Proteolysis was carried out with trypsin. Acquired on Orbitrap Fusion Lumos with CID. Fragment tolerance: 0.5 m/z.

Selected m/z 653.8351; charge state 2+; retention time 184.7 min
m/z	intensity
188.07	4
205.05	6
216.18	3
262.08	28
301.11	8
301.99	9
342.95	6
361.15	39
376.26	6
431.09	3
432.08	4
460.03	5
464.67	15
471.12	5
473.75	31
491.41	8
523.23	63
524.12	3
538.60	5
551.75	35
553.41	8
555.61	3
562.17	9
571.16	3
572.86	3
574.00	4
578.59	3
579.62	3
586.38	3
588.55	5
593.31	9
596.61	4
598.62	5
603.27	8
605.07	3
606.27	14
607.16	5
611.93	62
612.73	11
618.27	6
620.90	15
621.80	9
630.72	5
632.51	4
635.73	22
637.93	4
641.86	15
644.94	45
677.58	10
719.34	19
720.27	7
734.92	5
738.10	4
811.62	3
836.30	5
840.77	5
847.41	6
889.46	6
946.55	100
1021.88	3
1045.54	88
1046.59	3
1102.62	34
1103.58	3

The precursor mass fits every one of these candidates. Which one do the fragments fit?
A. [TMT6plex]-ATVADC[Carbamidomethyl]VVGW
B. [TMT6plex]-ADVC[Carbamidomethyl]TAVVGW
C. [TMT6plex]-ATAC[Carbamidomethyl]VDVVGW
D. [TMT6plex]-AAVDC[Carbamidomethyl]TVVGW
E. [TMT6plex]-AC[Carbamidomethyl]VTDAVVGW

Candidate D: [TMT6plex]-AAVDC[Carbamidomethyl]TVVGW.

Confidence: 0.99
Ions assigned: 188.07 [y1-NH3], 205.05 [y1], 262.08 [y2], 301.11 [b1], 361.15 [y3], 586.38 [b4], 644.94 [parent-H2O 2+], 836.30 [y7], 847.41 [b6], 946.55 [b7], 1045.54 [b8], 1046.59 [b8 isotope], 1102.62 [b9], 1103.58 [b9 isotope]